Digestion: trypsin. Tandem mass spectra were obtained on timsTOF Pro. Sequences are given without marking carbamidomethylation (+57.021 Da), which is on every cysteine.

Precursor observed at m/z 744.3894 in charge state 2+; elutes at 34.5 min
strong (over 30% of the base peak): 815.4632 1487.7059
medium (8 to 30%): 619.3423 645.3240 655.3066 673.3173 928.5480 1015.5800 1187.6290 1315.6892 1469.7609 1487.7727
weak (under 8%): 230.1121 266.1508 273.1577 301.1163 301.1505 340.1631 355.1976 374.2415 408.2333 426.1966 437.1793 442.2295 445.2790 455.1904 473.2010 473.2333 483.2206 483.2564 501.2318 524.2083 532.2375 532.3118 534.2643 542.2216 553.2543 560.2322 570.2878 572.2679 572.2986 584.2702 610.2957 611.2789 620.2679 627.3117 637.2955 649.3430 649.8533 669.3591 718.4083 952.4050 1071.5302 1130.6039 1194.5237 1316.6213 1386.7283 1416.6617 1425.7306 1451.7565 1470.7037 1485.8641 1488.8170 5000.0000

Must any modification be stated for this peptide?
No, nothing to report.

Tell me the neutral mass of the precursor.
A neutral mass of 1486.764 Da follows from (m/z − 1.00728) × 2.

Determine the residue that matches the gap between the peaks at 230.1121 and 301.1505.
Here the gap is 71.0384, a match for alanine (A) with its residue mass of 71.0371.

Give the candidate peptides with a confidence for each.
TAGAGDSLPVSSAGAVK
Confidence in the match: 99%

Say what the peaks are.
- 815.46: y9
- 1487.77: prec
- 1187.63: y13
- 673.32: b8
- 1315.69: y15
- 1015.58: y11
- 655.31: b8-H2O
- 928.55: y10
- 645.32: a8
- 619.34: y7
- 1130.60: y12
- 542.22: b7-H2O
- 560.23: b7
- 473.20: b6
- 532.31: y6
- 455.19: b6-H2O
- 301.15: b4
- 230.11: b3
- 718.41: y8
- 301.12: internal GAGD
- 273.16: a4
- 374.24: y4
- 340.16: b5-H2O
- 1386.73: y16
- 649.34: y15-H2O^2
- 445.28: y5
- 532.24: a7
- 408.23: y9^2
- 442.23: internal PVSSA

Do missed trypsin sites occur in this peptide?
No site was missed.

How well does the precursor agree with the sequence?
Error +1.0 ppm vs. calculated m/z 744.3886.